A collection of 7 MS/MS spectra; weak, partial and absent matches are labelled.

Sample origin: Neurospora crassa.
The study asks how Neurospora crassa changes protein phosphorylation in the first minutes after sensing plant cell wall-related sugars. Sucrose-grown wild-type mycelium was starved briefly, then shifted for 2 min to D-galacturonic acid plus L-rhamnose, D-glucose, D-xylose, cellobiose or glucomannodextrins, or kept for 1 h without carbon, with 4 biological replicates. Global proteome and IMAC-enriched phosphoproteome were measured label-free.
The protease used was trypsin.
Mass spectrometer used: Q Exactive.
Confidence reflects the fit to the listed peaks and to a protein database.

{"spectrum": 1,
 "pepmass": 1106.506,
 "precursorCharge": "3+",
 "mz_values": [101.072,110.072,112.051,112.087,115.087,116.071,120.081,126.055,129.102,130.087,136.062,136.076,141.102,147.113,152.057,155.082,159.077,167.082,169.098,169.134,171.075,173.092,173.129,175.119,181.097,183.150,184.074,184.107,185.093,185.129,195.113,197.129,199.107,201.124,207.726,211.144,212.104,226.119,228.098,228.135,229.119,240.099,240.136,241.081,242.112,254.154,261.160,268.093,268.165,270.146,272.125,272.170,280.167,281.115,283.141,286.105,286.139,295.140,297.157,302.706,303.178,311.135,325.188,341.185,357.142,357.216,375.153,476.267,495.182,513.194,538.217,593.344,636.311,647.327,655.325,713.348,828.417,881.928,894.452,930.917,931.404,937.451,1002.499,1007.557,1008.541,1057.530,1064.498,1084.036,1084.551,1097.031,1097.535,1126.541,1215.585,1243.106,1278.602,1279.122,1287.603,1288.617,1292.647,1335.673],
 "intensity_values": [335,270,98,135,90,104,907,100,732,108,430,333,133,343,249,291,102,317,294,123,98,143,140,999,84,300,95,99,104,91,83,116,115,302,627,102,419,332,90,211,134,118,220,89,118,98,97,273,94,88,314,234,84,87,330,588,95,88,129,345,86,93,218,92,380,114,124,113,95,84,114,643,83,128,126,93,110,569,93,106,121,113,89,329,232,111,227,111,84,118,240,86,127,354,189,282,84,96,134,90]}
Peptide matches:
1. DSTASSIAGNFYLQPGGARES(ph)TMSVDSFAIR as its M+2 isotope	35%
2. DSTASSIAGNFYLQPGGAREST(ph)MSVDSFAIR as its M+2 isotope	5%
Precursor neutral mass: 3316.496 Da (M+2 peak)
Annotated peaks (top candidate):
| m/z | ion |
|---|---|
| 101.072 | imm. Q |
| 112.087 | imm. R-NH3 |
| 120.081 | imm. F |
| 136.076 | imm. Y |
| 175.119 | y1 |
| 212.104 | internal-PGG |
| 283.141 | internal-QPG |
| 286.105 | b3-H2O |
| 357.142 | b4-H2O |
| 375.153 | b4 |
| 593.344 | y5 |
| 881.928 | y17-H3PO4++ |
| 894.452 | y8 |
| 930.917 | y17++ |
| 1002.499 | y19-H3PO4++ |
| 1084.036 | y20-H3PO4++ |
| 1097.031 | b22-H3PO4++ |
| 1097.535 | b22-H3PO4++ M+1 |
| 1126.541 | y10 |
| 1243.106 | y23-H3PO4++ |
| 1278.602 | y24-H3PO4++ |

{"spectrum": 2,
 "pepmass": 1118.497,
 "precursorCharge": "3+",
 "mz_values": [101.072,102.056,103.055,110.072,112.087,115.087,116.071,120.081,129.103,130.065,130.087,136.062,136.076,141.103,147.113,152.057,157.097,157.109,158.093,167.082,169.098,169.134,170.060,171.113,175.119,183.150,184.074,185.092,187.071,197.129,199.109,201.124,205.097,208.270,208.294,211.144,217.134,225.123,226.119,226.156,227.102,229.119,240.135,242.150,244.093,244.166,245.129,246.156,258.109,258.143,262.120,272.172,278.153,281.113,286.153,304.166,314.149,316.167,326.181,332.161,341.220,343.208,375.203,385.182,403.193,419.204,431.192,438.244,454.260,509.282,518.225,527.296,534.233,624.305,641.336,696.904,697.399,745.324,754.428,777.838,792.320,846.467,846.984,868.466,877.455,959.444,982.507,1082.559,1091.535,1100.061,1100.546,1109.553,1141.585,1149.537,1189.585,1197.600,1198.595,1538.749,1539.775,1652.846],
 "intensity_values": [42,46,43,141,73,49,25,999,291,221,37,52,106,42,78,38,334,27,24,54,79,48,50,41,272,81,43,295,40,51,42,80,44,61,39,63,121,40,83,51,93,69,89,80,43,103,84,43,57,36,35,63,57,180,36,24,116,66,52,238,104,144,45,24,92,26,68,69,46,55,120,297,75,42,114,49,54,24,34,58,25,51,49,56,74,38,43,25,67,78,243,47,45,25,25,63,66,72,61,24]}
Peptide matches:
1. SPFADGTSNGS(ph)YDHLALGGN(deam)LSQNNLNPSPAR as its M+1 isotope	60%
2. SPFADGTSN(deam)GS(ph)YDHLALGGNLSQNNLNPSPAR as its M+1 isotope	20%
3. SPFADGTSNGS(ph)YDHLALGGNLSQ(deam)NNLNPSPAR as its M+1 isotope	5%
Precursor neutral mass: 3352.469 Da (M+1 peak)
Annotated peaks (top candidate):
| m/z | ion |
|---|---|
| 101.072 | imm. Q |
| 110.072 | imm. H |
| 112.087 | imm. R-NH3 |
| 120.081 | imm. F |
| 136.076 | imm. Y |
| 141.103 | internal-PA-CO |
| 157.097 | a2 |
| 157.109 | y1-H2O |
| 158.093 | y1-NH3 |
| 167.082 | b2-H2O |
| 169.098 | internal-PA |
| 171.113 | internal-LG |
| 175.119 | y1 |
| 185.092 | b2 |
| 187.071 | internal-AD |
| 201.124 | internal-LS |
| 217.134 | internal-PF-CO |
| 229.119 | internal-N(deam)L |
| 242.150 | internal-ALG |
| 244.093 | internal-ADG |
| 245.129 | internal-PF |
| 246.156 | y2 |
| 304.166 | a3 |
| 314.149 | b3-H2O |
| 316.167 | internal-PFA |
| 326.181 | y3-NH3 |
| 332.161 | b3 |
| 343.208 | y3 |
| 375.203 | a4 |
| 385.182 | b4-H2O |
| 403.193 | b4 |
| 431.192 | internal-PFAD |
| 509.282 | y5-H2O |
| 518.225 | b5 |
| 527.296 | y5 |
| 624.305 | y6-NH3 |
| 641.336 | y6 |
| 745.324 | b8-H2O |
| 754.428 | y7 |
| 868.466 | y8 |
| 982.507 | y9 |
| 1189.585 | y23-H3PO4++ |
| 1197.600 | y11 |
| 1198.595 | y11 M+1 |
| 1652.846 | y16 |

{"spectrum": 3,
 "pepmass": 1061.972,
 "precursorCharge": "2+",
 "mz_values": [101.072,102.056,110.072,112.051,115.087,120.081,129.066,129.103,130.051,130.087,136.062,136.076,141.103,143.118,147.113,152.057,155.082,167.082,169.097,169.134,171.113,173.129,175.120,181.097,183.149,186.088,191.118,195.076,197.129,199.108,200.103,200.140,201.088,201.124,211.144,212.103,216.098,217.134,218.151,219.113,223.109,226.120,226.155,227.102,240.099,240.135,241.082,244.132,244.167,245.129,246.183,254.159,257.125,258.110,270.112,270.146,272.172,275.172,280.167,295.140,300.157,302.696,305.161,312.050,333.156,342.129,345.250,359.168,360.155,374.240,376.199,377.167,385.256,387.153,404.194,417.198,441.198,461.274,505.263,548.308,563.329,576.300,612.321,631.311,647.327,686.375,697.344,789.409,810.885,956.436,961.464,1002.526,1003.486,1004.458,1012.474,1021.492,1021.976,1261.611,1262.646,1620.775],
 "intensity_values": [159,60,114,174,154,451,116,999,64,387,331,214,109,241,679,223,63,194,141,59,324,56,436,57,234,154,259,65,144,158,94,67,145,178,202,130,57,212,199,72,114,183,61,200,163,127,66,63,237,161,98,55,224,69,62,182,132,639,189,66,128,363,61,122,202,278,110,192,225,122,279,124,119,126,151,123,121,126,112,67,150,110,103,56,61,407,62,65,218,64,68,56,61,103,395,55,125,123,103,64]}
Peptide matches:
1. AFGGAPFDGSDRS(ph)QTSSVGAK as its M+1 isotope	50%
2. AFGGAPFDGSDRSQT(ph)SSVGAK as its M+1 isotope	25%
3. AFGGAPFDGS(ph)DRSQTSSVGAK as its M+1 isotope	15%
Precursor neutral mass: 2121.929 Da (M+1 peak)
Annotated peaks (top candidate):
| m/z | ion |
|---|---|
| 101.072 | imm. Q |
| 120.081 | imm. F |
| 129.103 | y1-H2O |
| 130.087 | y1-NH3 |
| 147.113 | y1 |
| 186.088 | internal-GGA |
| 191.118 | a2 |
| 200.140 | y2-H2O |
| 201.124 | y2-NH3 |
| 218.151 | y2 |
| 219.113 | b2 |
| 226.120 | internal-GAP |
| 244.132 | internal-SVG |
| 275.172 | y3 |
| 305.161 | a4 |
| 333.156 | b4 |
| 359.168 | internal-SDR |
| 360.155 | internal-PFD |
| 374.240 | y4 |
| 376.199 | a5 |
| 404.194 | b5 |
| 461.274 | y5 |
| 548.308 | y6 |
| 631.311 | y13-H3PO4++ |
| 810.885 | y16-H3PO4++ |
| 1002.526 | y10-H3PO4 |
| 1012.474 | parent-H3PO4++ |
| 1261.611 | y13-H3PO4 |
| 1620.775 | y16-H3PO4 |

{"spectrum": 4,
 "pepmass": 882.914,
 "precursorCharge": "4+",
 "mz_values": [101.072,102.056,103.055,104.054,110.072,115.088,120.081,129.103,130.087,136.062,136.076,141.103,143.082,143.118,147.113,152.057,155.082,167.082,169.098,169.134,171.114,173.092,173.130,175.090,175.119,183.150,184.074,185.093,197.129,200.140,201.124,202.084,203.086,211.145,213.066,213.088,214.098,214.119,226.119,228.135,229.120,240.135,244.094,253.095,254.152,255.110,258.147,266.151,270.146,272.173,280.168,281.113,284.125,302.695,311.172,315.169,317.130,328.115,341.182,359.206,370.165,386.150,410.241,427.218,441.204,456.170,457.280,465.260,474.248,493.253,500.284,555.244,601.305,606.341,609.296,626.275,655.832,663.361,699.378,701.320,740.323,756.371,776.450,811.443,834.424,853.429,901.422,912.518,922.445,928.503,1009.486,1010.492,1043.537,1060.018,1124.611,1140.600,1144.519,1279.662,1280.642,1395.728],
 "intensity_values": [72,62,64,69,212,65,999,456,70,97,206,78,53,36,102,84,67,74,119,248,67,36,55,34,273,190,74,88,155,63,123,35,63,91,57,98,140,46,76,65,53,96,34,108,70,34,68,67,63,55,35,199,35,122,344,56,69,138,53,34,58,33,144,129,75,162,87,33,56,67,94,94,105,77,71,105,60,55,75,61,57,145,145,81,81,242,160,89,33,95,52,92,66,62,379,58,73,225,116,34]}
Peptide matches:
1. MANSLAPDDQVAVVTASDLHDPFLS(ph)PPGQNNAR as its M+1 isotope	40%
2. MANS(ph)LAPDDQVAVVTASDLHDPFLSPPGQNNAR as its M+1 isotope	20%
3. MANSLAPDDQVAVVT(ph)ASDLHDPFLSPPGQNNAR as its M+1 isotope	5%
4. MANSLAPDDQVAVVTAS(ph)DLHDPFLSPPGQNNAR as its M+1 isotope	5%
Precursor neutral mass: 3527.627 Da (M+1 peak)
Annotated peaks (top candidate):
| m/z | ion |
|---|---|
| 101.072 | imm. Q |
| 104.054 | imm. M |
| 110.072 | imm. H |
| 120.081 | imm. F |
| 175.090 | a2 |
| 175.119 | y1 |
| 203.086 | b2 |
| 284.125 | internal-APD |
| 315.169 | internal-NSL |
| 317.130 | b3 |
| 328.115 | internal-PDD |
| 386.150 | b4-H2O |
| 427.218 | y8++ |
| 456.170 | internal-PDDQ |
| 474.248 | y4 |
| 555.244 | internal-PDDQV |
| 626.275 | internal-PDDQVA |
| 756.371 | y7 |
| 853.429 | y8 |
| 922.445 | y9-H3PO4 |
| 1009.486 | b20-H2O++ |
| 1279.662 | y12-H3PO4 |

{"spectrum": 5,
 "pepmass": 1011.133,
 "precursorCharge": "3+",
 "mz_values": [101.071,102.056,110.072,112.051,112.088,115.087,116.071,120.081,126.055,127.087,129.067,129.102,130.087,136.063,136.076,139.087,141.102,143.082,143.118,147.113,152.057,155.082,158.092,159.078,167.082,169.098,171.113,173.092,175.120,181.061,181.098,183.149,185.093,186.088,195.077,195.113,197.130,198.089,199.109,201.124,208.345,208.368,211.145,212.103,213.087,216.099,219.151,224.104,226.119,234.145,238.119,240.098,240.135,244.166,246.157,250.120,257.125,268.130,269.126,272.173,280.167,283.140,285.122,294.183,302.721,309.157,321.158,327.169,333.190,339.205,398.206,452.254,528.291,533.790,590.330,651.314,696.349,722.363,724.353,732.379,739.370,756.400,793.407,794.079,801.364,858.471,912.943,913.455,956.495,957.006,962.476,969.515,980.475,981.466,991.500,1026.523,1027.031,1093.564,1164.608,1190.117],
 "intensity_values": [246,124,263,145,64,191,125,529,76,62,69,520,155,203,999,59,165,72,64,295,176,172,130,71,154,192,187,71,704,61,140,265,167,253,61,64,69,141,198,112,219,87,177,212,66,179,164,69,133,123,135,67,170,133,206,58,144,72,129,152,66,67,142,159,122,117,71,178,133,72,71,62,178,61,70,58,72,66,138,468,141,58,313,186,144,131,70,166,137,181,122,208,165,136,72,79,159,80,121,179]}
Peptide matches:
1. MPTTAAGGNPFGGAAAGQS(ph)AAALGQVDESAFK as its M+1 isotope	55%
Precursor neutral mass: 3030.377 Da (M+1 peak)
Annotated peaks:
| m/z | ion |
|---|---|
| 101.071 | imm. Q |
| 102.056 | imm. E |
| 120.081 | imm. F |
| 129.102 | y1-H2O |
| 130.087 | y1-NH3 |
| 147.113 | y1 |
| 294.183 | y2 |
| 398.206 | y7++ |
| 452.254 | y4 |
| 801.364 | b9 |
| 962.476 | y9-H2O |
| 980.475 | y9 |
| 1093.564 | y10 |
| 1164.608 | y11 |

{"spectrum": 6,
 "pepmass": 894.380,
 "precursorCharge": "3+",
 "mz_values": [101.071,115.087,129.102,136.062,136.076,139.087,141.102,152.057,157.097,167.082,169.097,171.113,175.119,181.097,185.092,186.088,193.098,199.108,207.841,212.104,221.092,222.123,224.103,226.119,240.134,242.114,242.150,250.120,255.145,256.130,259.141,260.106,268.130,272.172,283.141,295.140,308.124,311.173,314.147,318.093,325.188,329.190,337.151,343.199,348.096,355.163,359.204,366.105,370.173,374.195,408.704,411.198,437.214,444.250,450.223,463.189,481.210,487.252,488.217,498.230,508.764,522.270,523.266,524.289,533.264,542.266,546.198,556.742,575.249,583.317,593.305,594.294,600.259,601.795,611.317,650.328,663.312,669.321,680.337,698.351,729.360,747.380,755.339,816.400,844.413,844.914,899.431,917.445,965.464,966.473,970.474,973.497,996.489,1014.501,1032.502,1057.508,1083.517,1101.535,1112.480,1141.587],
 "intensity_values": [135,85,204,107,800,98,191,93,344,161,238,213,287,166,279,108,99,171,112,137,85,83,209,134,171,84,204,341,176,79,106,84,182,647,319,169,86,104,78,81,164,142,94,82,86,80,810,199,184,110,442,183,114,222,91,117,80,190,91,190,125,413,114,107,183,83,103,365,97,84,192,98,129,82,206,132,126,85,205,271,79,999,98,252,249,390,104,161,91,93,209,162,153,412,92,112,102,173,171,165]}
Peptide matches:
1. SPGQQLSPTS(ph)PTGYSPTS(ph)PQYSPR as its M+1 isotope	55%
2. SPGQQLSPTSPT(ph)GYSPTS(ph)PQYSPR as its M+1 isotope	15%
3. SPGQQLSPT(ph)SPTGYSPTS(ph)PQYSPR as its M+1 isotope	15%
4. SPGQQLSPTSPTGY(ph)SPTS(ph)PQYSPR as its M+1 isotope	5%
Precursor neutral mass: 2680.118 Da (M+1 peak)
Annotated peaks (top candidate):
| m/z | ion |
|---|---|
| 101.071 | imm. Q |
| 136.076 | imm. Y |
| 157.097 | a2 |
| 167.082 | b2-H2O |
| 171.113 | internal-PT-CO |
| 175.119 | y1 |
| 181.097 | internal-PT-H2O |
| 185.092 | b2 |
| 186.088 | internal-GQ |
| 193.098 | internal-GY-CO |
| 199.108 | internal-PT |
| 221.092 | internal-GY |
| 224.103 | b3-H2O |
| 226.119 | internal-PQ |
| 242.114 | b3 |
| 242.150 | internal-QL |
| 255.145 | y2-NH3 |
| 256.130 | internal-PTG |
| 272.172 | y2 |
| 283.141 | internal-PGQ |
| 308.124 | internal-GYS |
| 314.147 | internal-GQQ |
| 348.096 | internal-PTS(ph)-H2O |
| 359.204 | y3 |
| 366.105 | internal-PTS(ph) |
| 370.173 | b4 |
| 374.195 | y6++ |
| 408.704 | y7-H3PO4++ |
| 411.198 | internal-PGQQ |
| 481.210 | b5-NH3 |
| 498.230 | b5 |
| 522.270 | y4 |
| 556.742 | y9++ |
| 583.317 | a6 |
| 593.305 | b6-H2O |
| 594.294 | b6-NH3 |
| 600.259 | y10++ |
| 611.317 | b6 |
| 650.328 | y5 |
| 680.337 | b7-H2O |
| 698.351 | b7 |
| 747.380 | y6 |
| 816.400 | y7-H3PO4 |
| 917.445 | y8-H3PO4 |
| 965.464 | b10-H3PO4 |
| 966.473 | b10-H3PO4 M+1 |
| 1014.501 | y9-H3PO4 |
| 1101.535 | y10-H3PO4 |
| 1112.480 | y9 |

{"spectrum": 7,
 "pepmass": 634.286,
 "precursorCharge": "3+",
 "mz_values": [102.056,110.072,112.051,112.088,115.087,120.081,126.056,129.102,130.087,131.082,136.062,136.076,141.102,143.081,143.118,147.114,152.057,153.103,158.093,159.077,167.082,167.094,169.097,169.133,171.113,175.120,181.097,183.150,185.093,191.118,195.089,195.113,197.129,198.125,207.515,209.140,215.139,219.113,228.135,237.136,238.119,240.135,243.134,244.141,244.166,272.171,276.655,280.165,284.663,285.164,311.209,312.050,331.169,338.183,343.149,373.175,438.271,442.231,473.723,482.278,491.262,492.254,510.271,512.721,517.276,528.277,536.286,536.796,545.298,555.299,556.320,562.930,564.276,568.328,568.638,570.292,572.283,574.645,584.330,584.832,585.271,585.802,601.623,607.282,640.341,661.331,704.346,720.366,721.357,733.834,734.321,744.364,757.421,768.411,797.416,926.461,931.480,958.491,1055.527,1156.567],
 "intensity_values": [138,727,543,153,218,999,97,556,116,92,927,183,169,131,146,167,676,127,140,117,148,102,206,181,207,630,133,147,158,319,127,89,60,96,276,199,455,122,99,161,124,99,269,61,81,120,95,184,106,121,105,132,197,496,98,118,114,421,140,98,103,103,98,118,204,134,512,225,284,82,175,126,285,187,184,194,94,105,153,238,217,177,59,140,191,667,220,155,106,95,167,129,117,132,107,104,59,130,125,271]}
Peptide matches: none found
Precursor neutral mass: 1899.836 Da